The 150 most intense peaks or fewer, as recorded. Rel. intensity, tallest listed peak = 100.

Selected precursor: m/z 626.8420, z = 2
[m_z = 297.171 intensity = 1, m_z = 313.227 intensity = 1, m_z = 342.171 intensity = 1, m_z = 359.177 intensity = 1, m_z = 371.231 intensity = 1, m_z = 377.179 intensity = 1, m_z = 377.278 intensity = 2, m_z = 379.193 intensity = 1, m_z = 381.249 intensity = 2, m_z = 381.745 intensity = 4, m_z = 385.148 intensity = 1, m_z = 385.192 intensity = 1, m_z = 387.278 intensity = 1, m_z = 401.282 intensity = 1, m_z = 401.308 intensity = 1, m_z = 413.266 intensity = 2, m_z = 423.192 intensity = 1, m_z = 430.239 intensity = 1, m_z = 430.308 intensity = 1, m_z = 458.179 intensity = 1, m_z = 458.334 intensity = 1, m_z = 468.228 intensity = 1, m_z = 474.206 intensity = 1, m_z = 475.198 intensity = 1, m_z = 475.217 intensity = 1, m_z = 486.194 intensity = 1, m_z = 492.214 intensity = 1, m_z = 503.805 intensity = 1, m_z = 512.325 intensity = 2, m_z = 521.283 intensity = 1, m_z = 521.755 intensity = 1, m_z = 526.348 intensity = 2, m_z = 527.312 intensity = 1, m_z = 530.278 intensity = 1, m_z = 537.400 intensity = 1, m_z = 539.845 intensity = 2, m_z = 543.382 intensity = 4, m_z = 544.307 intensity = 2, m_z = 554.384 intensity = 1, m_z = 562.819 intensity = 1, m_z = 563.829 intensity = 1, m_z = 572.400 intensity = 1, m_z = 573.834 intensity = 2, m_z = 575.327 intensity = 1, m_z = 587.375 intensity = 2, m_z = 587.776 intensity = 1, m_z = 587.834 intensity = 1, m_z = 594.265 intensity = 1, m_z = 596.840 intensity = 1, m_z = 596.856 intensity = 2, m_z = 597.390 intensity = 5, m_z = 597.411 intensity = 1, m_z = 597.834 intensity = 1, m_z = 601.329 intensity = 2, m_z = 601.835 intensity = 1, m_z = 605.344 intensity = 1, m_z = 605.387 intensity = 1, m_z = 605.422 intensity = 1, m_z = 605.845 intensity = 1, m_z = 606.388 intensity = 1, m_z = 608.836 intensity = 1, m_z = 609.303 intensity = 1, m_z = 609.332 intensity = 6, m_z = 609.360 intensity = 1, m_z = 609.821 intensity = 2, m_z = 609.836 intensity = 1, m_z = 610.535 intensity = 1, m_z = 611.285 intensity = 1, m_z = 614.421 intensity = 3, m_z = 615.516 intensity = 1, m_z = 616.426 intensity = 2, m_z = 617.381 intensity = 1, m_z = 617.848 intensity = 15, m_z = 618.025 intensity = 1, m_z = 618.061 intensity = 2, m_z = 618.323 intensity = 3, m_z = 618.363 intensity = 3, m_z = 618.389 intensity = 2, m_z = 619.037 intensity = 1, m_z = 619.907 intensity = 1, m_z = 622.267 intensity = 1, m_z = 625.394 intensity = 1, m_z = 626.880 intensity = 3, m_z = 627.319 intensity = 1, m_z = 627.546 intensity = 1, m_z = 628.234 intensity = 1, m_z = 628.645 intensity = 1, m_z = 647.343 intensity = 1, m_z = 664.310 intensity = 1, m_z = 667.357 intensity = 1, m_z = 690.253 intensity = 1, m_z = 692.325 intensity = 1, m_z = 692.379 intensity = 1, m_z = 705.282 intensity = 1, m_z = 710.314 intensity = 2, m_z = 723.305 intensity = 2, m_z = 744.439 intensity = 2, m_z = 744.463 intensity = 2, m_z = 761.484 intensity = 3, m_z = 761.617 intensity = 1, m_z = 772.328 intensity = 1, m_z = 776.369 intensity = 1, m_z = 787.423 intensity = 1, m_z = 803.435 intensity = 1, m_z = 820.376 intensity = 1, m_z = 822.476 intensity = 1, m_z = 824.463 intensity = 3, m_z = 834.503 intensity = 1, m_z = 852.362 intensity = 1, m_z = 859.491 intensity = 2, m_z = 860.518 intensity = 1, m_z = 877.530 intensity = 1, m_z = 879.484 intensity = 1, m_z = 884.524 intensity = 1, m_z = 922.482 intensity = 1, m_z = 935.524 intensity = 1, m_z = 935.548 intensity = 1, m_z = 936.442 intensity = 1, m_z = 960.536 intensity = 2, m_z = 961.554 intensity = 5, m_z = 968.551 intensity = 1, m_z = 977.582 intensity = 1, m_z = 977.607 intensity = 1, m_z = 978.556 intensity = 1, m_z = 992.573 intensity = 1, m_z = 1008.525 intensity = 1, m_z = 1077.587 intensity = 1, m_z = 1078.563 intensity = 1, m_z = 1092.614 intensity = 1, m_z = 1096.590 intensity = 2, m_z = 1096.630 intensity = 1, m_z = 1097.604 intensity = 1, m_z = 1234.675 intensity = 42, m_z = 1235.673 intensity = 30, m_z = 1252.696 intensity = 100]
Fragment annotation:
mz,ion
543.382,y4+
614.421,y5+
761.484,y6+
381.249,y6++
562.819,y9++
377.179,b3+
492.214,b4+
710.314,b6+
922.482,b8+
1078.563,b9+
413.266,y3-NH3+
526.348,y4-NH3+
597.390,y5-NH3+
744.463,y6-NH3+
859.491,y7-NH3+
430.239,y7-NH3++
960.536,y8-NH3+
359.177,b3-H2O+
474.206,b4-H2O+
622.267,b5-NH3+
617.848,precursor-H2O++
618.323,precursor-NH3++
1252.696,precursor+
Interpretation: QFTDFALVRR
ID confidence: confident, 99%
Precursor mass error: -2.4 ppm
Share of listed intensity explained: 45%
Bonds covered: 7 of 9
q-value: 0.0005
Precursor neutral mass: 1251.669 Da
Order not shown by the fragments: F2-T3, L7-V8

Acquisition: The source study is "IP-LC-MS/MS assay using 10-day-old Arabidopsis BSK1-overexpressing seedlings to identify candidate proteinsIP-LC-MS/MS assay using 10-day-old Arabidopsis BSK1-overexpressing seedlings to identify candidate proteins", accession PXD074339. Taxon: Arabidopsis thaliana. Digestion was done with trypsin. Acquisition details: instrument timsTOF Pro, fragmentation CID.